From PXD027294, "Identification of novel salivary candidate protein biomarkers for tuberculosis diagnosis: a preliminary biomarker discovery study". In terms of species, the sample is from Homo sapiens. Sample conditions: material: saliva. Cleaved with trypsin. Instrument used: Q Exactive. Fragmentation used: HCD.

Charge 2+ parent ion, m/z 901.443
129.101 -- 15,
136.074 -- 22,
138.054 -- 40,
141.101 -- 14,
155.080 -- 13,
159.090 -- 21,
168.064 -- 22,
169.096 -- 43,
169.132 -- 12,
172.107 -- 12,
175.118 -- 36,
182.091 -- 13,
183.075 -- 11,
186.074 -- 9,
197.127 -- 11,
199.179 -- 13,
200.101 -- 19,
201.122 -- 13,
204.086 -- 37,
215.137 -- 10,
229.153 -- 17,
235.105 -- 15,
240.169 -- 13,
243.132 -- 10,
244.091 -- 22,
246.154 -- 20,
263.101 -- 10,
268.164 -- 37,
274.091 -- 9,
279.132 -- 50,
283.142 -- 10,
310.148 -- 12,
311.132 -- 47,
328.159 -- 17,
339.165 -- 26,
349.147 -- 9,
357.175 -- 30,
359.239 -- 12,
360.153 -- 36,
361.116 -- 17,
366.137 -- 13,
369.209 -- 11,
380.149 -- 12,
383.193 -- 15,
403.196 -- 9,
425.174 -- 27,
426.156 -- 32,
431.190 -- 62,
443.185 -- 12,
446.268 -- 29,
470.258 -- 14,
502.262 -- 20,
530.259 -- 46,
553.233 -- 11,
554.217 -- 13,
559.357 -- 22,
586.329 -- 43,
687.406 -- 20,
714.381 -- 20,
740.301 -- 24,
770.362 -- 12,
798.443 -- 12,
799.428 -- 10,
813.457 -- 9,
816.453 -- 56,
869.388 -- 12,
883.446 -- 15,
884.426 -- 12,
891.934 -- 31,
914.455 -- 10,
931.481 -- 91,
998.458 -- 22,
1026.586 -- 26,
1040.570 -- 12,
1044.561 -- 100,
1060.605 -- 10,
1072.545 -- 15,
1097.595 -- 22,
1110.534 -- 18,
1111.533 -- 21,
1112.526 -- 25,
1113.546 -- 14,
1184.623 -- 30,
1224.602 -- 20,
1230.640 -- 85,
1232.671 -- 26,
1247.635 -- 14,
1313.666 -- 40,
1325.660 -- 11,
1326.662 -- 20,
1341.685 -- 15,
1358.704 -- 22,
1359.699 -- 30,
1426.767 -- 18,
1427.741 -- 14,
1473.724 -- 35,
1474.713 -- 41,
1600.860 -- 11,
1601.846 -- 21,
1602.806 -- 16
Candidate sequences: {"QAQDQWLDEQLSIAR as its M+1 isotope": "very likely"}
PTMs: none
Chemical formula: C77H121N23O27
Theoretical neutral mass: 1799.8802 Da
Bonds covered: 13 of 14
Measured neutral mass: 1800.871 Da (M+1 peak)
Order not fixed by the main ion series: Q1-A2
Annotated peaks:
1044.561 → y9
931.481 → y8
1230.640 → y10
816.453 → y7
311.132 → b3-NH3
175.118 → y1
1473.724 → y12
426.156 → b4-NH3
891.934 → prec-H2O++
1359.699 → y11 isotope
446.268 → y4
425.174 → b4-H2O
740.301 → b6-NH3
559.357 → y5
1358.704 → y11
159.090 → immonium W
246.154 → y2
687.406 → y6
200.101 → b2
328.159 → b3
554.217 → b5-NH3
182.091 → b2-H2O
443.185 → b4
310.148 → b3-H2O
798.443 → y7-H2O
172.107 → a2
359.239 → y3
183.075 → b2-NH3
553.233 → b5-H2O
799.428 → y7-NH3
914.455 → y8-NH3